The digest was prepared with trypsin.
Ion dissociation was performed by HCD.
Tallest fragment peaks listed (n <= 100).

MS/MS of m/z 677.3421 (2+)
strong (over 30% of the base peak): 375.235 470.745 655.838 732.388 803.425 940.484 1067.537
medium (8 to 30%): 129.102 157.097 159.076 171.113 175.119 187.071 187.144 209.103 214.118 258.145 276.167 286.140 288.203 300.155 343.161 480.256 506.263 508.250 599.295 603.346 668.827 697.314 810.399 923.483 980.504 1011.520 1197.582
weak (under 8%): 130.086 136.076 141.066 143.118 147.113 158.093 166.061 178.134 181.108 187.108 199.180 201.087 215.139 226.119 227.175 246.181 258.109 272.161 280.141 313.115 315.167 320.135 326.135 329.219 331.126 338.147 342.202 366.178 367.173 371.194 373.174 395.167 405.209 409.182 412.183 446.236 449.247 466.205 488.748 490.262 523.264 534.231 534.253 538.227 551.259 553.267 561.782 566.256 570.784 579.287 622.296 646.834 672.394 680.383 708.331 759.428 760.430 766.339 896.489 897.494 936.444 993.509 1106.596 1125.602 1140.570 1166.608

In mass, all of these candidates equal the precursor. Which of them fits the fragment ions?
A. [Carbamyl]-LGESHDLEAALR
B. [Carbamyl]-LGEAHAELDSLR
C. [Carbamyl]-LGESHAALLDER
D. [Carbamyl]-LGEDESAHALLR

Answer: B
Matched fragment ions of the b and y series: 12 for A, 20 for B, 10 for C and 12 for D.

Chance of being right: 0.99
Peak labels: 129.102 a(1) | 157.097 b(1) | 158.093 y(1)-NH3 | 159.076 internal-GE-CO | 175.119 y(1) | 181.108 internal-AH-CO | 187.071 internal-GE | 201.087 internal-EA | 209.103 internal-AH | 214.118 b(2) | 258.109 internal-GEA | 280.141 internal-AHA | 288.203 y(2) | 315.167 a(3) | 320.135 internal-EAH-H2O | 338.147 internal-EAH | 343.161 b(3) | 375.235 y(3) | 395.167 internal-GEAH | 409.182 internal-EAHA | 470.745 y(8)++ | 490.262 y(4) | 506.263 y(9)++ | 523.264 a(5) | 551.259 b(5) | 561.782 y(10)-H2O++ | 570.784 y(10)++ | 599.295 y(11)++ | 603.346 y(5) | 622.296 b(6) | 668.827 p-NH3++ | 732.388 y(6) | 803.425 y(7) | 940.484 y(8) | 993.509 y(9)-H2O | 1011.520 y(9) | 1140.570 y(10) | 1197.582 y(11)